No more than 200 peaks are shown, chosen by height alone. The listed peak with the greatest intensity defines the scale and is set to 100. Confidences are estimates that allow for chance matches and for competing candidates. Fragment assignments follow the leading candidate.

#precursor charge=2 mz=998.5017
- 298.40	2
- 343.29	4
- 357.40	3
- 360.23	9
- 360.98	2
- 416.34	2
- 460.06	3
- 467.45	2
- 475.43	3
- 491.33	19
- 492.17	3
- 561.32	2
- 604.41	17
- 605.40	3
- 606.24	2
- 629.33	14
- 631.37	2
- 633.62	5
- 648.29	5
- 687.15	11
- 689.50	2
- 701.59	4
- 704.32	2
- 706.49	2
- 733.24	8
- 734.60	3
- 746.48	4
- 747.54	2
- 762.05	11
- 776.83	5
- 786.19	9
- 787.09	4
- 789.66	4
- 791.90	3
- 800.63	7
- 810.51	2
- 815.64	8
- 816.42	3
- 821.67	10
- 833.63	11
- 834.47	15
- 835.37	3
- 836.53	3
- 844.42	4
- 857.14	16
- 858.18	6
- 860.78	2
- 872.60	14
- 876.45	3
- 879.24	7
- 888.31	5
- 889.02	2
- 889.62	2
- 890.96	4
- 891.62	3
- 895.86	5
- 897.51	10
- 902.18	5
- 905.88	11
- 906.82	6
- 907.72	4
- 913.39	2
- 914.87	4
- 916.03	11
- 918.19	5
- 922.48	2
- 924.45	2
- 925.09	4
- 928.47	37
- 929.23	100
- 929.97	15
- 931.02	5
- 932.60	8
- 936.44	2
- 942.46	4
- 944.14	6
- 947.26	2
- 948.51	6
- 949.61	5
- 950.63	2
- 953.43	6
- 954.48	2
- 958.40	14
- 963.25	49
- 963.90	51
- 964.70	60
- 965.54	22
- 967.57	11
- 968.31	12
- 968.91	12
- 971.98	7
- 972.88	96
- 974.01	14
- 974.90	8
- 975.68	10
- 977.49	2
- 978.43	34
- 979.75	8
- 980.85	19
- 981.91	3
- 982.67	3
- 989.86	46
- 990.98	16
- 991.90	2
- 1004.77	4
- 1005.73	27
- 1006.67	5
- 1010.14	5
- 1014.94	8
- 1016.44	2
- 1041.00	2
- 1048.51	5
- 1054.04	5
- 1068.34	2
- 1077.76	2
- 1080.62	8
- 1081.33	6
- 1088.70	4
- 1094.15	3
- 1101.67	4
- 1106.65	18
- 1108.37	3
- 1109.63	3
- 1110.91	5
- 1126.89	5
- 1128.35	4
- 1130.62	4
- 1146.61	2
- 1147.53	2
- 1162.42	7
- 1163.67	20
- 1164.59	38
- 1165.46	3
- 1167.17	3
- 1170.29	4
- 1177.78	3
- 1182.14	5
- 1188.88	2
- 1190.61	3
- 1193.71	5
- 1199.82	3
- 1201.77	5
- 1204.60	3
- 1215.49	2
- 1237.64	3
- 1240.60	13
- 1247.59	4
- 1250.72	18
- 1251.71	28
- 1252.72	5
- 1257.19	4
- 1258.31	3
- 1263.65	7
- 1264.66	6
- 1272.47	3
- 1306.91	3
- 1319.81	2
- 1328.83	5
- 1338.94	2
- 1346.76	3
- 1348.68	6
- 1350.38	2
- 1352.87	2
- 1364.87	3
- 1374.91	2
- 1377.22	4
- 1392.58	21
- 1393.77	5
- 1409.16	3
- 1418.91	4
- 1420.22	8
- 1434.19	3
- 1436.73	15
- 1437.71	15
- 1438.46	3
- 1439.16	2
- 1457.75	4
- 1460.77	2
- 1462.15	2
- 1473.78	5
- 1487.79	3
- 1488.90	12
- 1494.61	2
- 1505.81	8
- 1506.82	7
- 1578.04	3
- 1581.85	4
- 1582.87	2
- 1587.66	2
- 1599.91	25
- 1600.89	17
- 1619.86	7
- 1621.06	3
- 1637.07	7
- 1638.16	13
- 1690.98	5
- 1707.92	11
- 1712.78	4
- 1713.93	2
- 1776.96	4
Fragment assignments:
precursor-H2O++	989.86
y(9)	1005.73
y(14)	1599.91
y(11)	1163.67
y(4)	491.33
y(10)	1106.65
y(12)	1250.72
y(5)	604.41
y(14) 13C	1600.89
y(15)++	857.14
y(7)	834.47
y(13) 13C	1437.71
y(13)	1436.73
b(8)-H2O	872.60
b(14)-NH3	1488.90
b(16)	1707.92
b(7)	833.63
y(16)-H2O++	897.51
y(3)	360.23
b(7)-H2O	815.64
b(14)	1505.81
b(14) 13C	1506.82
b(15)-NH3	1619.86
y(8)	948.51
y(9) 13C	1006.67
b(16)-NH3	1690.98
b(6)	746.48
y(3)-NH3	343.29
y(14)-H2O	1581.85
y(10)-H2O	1088.70
y(7) 13C	835.37
y(5) 13C	605.40
b(14)-H2O	1487.79
y(4) 13C	492.17
b(6) 13C	747.54
y(11)-NH3	1146.61
Putative IDs:
1. IAVIYWSGTGNTELMANR - 99%
Formula: C88H138N24O27S | Error: +0.2 ppm | Explained intensity: 25% | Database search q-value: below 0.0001 | Neutral mass: 1994.989 Da | Order not shown by the fragments: I1-V3, T12-E13, N17-R18

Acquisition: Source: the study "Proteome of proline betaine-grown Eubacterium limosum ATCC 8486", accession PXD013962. The sample comes from Eubacterium limosum. The proteins had been digested by trypsin. Mass spectrometer used: Orbitrap Fusion. The fragment scans are low resolution (about ±0.5 m/z).